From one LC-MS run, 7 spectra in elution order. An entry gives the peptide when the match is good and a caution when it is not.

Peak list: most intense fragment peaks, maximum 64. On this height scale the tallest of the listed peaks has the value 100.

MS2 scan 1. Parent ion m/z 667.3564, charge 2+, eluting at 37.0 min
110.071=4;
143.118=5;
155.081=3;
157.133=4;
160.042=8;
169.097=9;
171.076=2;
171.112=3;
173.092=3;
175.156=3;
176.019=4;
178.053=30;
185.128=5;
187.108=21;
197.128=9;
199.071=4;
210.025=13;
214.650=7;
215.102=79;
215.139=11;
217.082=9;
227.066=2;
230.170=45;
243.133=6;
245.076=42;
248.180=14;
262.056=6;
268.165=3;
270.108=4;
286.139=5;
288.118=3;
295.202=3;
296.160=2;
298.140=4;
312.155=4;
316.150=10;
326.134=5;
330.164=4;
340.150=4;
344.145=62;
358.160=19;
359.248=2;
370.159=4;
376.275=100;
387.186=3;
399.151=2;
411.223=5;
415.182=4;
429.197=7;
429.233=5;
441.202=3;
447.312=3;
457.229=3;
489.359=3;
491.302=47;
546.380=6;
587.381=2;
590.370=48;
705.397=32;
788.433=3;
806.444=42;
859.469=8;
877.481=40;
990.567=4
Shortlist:
* VDEIATDVDK(+229.16) (confidence 99%)
Theoretical neutral mass: 1332.6976 Da
Mass error: +0.5 ppm
Fragment assignments:
  376.275 y1
  491.302 y2
  590.370 y3
  705.397 y4
  806.444 y5
  877.481 y6
  990.567 y7
  215.102 b2
  344.145 b3
  457.229 b4
  359.248 y1-NH3
  788.433 y5-H2O
  859.469 y6-H2O
  326.134 b3-H2O
  187.108 a2
  316.150 a3
  429.233 a4
  155.081 int(AT-H2O)
  157.133 int(IA-CO)
  173.092 int(AT)
  185.128 int(IA)
  199.071 int(TD-H2O)
  215.139 int(EI-CO)
  217.082 int(TD)
  227.066 int(DE-H2O)
  243.133 int(EI)
  245.076 int(DE)
  270.108 int(ATD-H2O)
  288.118 int(ATD)
  340.150 int(DEI-H2O)
  358.160 int(DEI)
  387.186 int(ATDV)
  429.197 int(DEIA)
  230.170 cleaved tag

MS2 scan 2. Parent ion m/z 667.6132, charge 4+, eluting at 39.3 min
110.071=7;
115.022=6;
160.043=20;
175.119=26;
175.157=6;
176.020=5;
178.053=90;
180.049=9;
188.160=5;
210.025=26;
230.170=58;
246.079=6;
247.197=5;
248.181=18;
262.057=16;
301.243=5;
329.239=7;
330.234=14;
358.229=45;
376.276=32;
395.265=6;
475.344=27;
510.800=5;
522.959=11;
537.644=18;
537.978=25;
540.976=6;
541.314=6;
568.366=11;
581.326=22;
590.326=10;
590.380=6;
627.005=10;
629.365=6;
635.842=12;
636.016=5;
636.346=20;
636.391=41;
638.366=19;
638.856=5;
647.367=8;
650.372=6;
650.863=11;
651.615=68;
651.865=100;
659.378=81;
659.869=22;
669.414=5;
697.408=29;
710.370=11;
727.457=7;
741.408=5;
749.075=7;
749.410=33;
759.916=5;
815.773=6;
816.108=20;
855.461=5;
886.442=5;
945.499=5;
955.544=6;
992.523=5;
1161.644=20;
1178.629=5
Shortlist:
* (+229.16)-QPLEPM(+15.99)DITRREPGPNDVK(+229.16) selected as M+1 (confidence 95%)
Theoretical neutral mass: 2665.4263 Da
Fragment assignments:
  376.276 y1
  475.344 y2
  955.544 y7
  537.644 y12³⁺
  358.229 b1
  568.366 b3
  697.408 b4
  992.523 b7-CH4SO
  330.234 a1
  669.414 a4
  230.170 cleaved tag
  537.978 y12³⁺ isotope

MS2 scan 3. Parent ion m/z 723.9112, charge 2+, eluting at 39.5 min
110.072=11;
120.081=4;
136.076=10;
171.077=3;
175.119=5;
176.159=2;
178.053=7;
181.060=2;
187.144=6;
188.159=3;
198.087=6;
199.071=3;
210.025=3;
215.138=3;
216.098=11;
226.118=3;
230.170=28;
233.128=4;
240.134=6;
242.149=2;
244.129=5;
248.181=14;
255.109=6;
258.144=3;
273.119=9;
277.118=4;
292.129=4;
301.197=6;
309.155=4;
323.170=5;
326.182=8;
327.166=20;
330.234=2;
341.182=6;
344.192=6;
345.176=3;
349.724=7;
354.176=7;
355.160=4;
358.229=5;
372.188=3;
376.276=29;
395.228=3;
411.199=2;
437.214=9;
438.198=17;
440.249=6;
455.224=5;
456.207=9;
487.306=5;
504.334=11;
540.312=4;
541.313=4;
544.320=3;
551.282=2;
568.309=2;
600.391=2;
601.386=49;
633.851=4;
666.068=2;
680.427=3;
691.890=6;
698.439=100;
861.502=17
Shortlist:
* QSGVTIYPPQK(+229.16) (confidence 99%)
Theoretical neutral mass: 1445.8081 Da
Mass error: -0.2 ppm
Fragment assignments:
  376.276 y1
  504.334 y2
  601.386 y3
  698.439 y4
  861.502 y5
  216.098 b2
  273.119 b3
  372.188 b4
  487.306 y2-NH3
  680.427 y4-H2O
  198.087 b2-H2O
  199.071 b2-NH3
  255.109 b3-H2O
  354.176 b4-H2O
  355.160 b4-NH3
  455.224 b5-H2O
  456.207 b5-NH3
  568.309 b6-H2O
  344.192 a4
  187.144 int(TI-CO)
  215.138 int(TI)
  226.118 int(PQ)
  240.134 int(GVT-H2O)
  244.129 int(SGV)
  258.144 int(GVT)
  323.170 int(PPQ)
  345.176 int(SGVT)
  136.076 Y immonium
  230.170 cleaved tag

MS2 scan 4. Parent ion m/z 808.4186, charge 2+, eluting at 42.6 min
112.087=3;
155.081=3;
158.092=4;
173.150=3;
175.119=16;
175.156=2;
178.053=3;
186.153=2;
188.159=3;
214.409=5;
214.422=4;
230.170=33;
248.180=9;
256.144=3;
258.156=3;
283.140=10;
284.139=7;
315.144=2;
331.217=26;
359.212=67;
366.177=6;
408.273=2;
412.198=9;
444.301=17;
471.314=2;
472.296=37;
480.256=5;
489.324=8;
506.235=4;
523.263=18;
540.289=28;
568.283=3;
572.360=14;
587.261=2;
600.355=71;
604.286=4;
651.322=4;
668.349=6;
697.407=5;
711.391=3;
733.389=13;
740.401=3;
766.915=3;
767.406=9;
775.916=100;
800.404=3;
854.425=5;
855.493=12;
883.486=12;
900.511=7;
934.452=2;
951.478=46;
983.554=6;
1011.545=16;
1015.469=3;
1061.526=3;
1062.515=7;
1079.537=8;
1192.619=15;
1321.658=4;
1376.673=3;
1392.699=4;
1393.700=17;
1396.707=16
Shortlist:
* (+229.16)-EIQPWQPGQM(+15.99)R selected as M+1 (confidence 80%)
* (+229.16)-EIQPWQP(+15.99)GQMR selected as M+1 (confidence 15%)
Same sequence; the site is what is uncertain.
Fragment assignments, taking the likeliest candidate:
  175.119 y1
  604.286 y5
  1015.469 y8
  359.212 b1
  472.296 b2
  600.355 b3
  697.407 b4
  883.486 b5
  1011.545 b6
  158.092 y1-NH3
  258.156 y2-CH4SO
  540.289 y5-CH4SO
  587.261 y5-NH3
  668.349 y6-CH4SO
  854.425 y7-CH4SO
  951.478 y8-CH4SO
  1079.537 y9-CH4SO
  1192.619 y10-CH4SO
  331.217 a1
  444.301 a2
  572.360 a3
  855.493 a5
  983.554 a6
  775.916 p-CH4SO²⁺
  283.140 int(QPG)
  412.198 int(QPW)
  112.087 R-NH3 immonium
  230.170 cleaved tag

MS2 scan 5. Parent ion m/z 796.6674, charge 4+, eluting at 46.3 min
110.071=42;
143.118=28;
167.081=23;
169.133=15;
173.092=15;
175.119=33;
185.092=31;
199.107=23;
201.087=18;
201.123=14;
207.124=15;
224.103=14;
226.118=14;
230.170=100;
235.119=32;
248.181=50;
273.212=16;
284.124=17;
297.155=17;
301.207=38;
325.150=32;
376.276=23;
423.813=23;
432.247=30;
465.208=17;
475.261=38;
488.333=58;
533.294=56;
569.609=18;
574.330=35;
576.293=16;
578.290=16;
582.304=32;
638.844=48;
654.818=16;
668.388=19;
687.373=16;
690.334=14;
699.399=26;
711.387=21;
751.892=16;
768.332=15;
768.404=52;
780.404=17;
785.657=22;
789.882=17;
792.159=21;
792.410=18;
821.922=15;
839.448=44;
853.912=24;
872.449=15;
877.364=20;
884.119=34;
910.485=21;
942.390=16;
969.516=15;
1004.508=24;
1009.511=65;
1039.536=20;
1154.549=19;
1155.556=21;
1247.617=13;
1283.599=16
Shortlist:
* (+229.16)-AMTPGC(+57.02)TVQAC(+57.02)GLRDNMDELK(+229.16)K(+229.16) selected as M+1 (confidence 90%)
Theoretical neutral mass: 3181.6325 Da
Fragment assignments:
  376.276 y1
  423.813 y3²⁺
  488.333 y4²⁺
  668.388 y7²⁺
  884.119 y19³⁺
  301.207 b1
  432.247 b2
  533.294 b3
  687.373 b5
  273.212 a1
  792.159 p-NH3⁴⁺
  230.170 cleaved tag
  792.410 p-NH3⁴⁺ isotope

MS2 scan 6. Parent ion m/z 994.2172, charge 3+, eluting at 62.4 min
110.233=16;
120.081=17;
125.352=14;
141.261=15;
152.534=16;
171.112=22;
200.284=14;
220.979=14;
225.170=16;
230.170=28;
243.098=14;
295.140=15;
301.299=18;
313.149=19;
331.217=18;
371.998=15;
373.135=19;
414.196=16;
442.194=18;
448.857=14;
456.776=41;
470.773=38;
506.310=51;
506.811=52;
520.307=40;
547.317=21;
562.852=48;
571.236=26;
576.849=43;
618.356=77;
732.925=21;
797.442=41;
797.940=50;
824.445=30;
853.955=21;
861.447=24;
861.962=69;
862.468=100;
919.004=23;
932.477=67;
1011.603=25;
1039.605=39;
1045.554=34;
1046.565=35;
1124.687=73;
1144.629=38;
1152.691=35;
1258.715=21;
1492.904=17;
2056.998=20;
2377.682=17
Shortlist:
* (+229.16)-EGTRPAVVIPTNEELVIAQDASRLTA selected as M+1 (confidence 90%)
Theoretical neutral mass: 2978.6240 Da
Fragment assignments:
  547.317 y5
  618.356 y6
  861.447 y8
  932.477 y9
  1045.554 y10
  1144.629 y11
  470.773 b7²⁺
  1039.605 b8
  520.307 b8²⁺
  1152.691 b9
  576.849 b9²⁺
  732.925 b12²⁺
  797.442 b13²⁺
  861.962 b14²⁺
  824.445 b6-NH3
  331.217 a1
  171.112 int(AV)
  295.140 int(PTN-H2O)
  313.149 int(PTN)
  373.135 int(NEE)
  442.194 int(PTNE)
  571.236 int(PTNEE)
  230.170 cleaved tag
  797.940 b13²⁺ isotope
  862.468 b14²⁺ isotope
  1046.565 y10 isotope

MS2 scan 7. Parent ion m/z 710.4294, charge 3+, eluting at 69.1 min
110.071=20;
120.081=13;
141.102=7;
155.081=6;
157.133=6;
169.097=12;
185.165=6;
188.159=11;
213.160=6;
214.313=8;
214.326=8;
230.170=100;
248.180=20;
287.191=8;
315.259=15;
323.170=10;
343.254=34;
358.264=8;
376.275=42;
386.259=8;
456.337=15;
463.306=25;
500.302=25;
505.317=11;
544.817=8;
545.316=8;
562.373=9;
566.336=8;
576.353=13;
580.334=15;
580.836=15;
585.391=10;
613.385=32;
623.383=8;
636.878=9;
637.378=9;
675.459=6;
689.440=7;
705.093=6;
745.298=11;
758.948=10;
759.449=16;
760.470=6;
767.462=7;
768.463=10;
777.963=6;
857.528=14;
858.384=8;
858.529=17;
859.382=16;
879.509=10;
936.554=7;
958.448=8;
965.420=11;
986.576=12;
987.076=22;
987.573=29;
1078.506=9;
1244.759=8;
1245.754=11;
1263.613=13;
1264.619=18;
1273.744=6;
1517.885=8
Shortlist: no peptide assigned

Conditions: Digestion of the proteins employed trypsin.